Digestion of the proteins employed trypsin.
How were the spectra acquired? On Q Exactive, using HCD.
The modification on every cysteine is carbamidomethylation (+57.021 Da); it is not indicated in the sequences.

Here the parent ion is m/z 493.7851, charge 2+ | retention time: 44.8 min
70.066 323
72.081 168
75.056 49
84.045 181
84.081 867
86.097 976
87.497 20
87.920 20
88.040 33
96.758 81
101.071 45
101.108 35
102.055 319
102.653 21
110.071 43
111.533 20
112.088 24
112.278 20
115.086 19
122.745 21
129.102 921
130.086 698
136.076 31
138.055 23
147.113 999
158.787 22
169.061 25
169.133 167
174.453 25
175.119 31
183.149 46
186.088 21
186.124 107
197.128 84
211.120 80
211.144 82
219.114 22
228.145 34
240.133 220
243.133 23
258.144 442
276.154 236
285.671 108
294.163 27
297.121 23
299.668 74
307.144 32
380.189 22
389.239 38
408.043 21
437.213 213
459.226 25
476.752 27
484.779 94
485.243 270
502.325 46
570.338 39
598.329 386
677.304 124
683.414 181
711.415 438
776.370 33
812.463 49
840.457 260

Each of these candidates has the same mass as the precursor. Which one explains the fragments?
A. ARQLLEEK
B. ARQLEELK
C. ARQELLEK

Selected: C, ARQELLEK. Number of matched b and y ions: 5 for A, 6 for B and 10 for C.

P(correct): 0.98
Interpreted peaks:
- 84.045: immonium E-18
- 84.081: immonium K-17
- 86.097: immonium L/I
- 101.071: immonium Q
- 101.108: immonium K
- 102.055: immonium E
- 112.088: immonium R-17
- 129.102: y(1)-18
- 130.086: y(1)-17
- 147.113: y(1)
- 211.120: b(2)-17
- 228.145: b(2)
- 243.133: int EL
- 258.144: y(2)-18
- 276.154: y(2)
- 299.668: b(5)^2
- 389.239: y(3)
- 484.779: p-18^2
- 485.243: b(4)
- 502.325: y(4)
- 570.338: a(5)
- 598.329: b(5)
- 683.414: a(6)
- 711.415: b(6)
- 812.463: a(7)
- 840.457: b(7)